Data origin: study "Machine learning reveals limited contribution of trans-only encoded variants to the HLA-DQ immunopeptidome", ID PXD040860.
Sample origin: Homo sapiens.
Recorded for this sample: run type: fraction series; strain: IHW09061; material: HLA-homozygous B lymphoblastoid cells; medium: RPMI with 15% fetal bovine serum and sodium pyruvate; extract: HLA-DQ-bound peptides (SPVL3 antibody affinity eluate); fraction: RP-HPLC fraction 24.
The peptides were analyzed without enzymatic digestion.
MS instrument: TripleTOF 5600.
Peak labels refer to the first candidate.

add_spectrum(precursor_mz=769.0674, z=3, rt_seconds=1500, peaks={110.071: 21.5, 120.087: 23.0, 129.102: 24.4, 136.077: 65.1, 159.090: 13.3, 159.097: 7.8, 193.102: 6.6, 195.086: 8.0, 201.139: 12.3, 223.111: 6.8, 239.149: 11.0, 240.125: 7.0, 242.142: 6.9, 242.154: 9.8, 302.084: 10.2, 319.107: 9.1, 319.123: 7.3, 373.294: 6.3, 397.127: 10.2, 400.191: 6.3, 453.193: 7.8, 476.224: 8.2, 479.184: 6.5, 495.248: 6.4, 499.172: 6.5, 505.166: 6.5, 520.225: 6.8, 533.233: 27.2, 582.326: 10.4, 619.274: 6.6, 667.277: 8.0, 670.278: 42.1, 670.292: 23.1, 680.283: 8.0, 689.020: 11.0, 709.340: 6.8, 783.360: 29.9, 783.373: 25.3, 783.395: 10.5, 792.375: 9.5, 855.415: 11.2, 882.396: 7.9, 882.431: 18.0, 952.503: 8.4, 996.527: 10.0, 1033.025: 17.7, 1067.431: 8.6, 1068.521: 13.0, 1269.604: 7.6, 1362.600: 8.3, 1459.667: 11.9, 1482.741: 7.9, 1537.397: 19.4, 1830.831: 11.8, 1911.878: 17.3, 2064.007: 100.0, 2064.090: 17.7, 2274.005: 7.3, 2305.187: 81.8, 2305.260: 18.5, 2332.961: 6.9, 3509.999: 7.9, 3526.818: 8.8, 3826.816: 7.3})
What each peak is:
ion	m/z
imm. H	110.071
imm. W	159.090
b2	242.154
y5	533.233
y6	670.292
y7	783.373
y8	882.431
y9	1068.521
y13	1482.741
y18	2064.090
p	2305.187
Proposed peptide: LQPEKVQTLEAWVIHGGRED
Confidence in the match: highly likely
Molecular formula: C102H161N29O32
Precursor error: -2.5 ppm
Intensity explained: 27%
Bonds covered: 7 of 19
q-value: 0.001
Source protein: ADP-ribosyl cyclase/cyclic ADP-ribose hydrolase 1 (CD38, P28907)
Residues: 230-249
Order taken from the database: L1-Q2, P3-Q7, T8-A11, G16-D20